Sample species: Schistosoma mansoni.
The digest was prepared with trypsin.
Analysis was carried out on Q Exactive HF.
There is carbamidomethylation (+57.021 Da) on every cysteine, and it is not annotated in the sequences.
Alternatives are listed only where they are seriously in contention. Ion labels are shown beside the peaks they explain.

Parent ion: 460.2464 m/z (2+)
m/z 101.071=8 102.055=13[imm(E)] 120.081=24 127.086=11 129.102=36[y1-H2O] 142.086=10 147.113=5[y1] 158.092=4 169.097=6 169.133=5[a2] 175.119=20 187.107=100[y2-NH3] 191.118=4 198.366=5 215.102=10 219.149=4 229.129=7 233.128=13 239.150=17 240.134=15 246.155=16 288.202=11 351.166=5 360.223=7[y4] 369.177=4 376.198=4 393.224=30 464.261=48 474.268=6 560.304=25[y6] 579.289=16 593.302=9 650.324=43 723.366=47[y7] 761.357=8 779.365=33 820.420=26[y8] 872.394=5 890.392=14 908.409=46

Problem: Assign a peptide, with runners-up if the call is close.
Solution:
#1 VPYAEVGGK (near certain)
Probably mixed in: DVQKEEGEAFAR/3 at m/z 460.22, with 175.12 y1, 215.10 b2, 246.16 y2, 393.22 y3, 464.26 y4, 593.30 y5, 650.32 y6, 779.37 y7, 908.41 y8